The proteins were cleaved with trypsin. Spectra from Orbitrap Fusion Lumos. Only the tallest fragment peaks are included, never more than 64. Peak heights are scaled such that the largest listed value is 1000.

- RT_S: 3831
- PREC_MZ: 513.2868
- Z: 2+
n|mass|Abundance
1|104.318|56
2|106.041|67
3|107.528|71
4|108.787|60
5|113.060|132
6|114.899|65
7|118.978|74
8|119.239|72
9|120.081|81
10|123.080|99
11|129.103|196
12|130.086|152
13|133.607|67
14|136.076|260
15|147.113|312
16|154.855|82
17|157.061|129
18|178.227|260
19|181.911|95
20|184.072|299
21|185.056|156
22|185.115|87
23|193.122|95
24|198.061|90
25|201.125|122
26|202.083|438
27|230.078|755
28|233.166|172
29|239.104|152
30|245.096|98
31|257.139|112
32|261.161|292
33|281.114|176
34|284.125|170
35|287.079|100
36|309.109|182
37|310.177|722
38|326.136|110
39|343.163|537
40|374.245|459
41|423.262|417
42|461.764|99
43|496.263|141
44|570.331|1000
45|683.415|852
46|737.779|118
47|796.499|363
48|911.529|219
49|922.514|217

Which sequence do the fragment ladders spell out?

At charge 2+, a precursor m/z of 513.2868 gives a neutral mass of 1024.559 Da.

In the y series, reading runs from the C-terminus and begins at water plus a proton (19.018):
y1 147.113: +128.095 = K
y2 310.177: +163.064 = Y
y3 423.262: +113.085 = L/I
y4 570.331: +147.069 = F
y5 683.415: +113.084 = L/I
y6 796.499: +113.084 = L/I
y7 911.529: +115.030 = D
From the final y ion to the whole peptide (MH+): 114.04 = N

b series | from N-terminus | start H+ (1.007):
b2 230.078: +229.071 = a mass that would fit D + N
b3 343.163: +113.085 = L/I

The peptide matched here is NDLIFLYK; its mass is calculated as 1024.559 Da. The masses do not tell L from I, so that choice is not read from the ladders.

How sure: confident
Assigned peaks:
147.113  y1
310.177  y2
423.262  y3
570.331  y4
683.415  y5
796.499  y6
911.529  y7
230.078  b2
343.163  b3
129.103  y1-H2O
130.086  y1-NH3
326.136  b3-NH3
202.083  a2
233.166  internal-IF-CO
261.161  internal-IF
374.245  internal-LIF
120.081  imm(F)
136.076  imm(Y)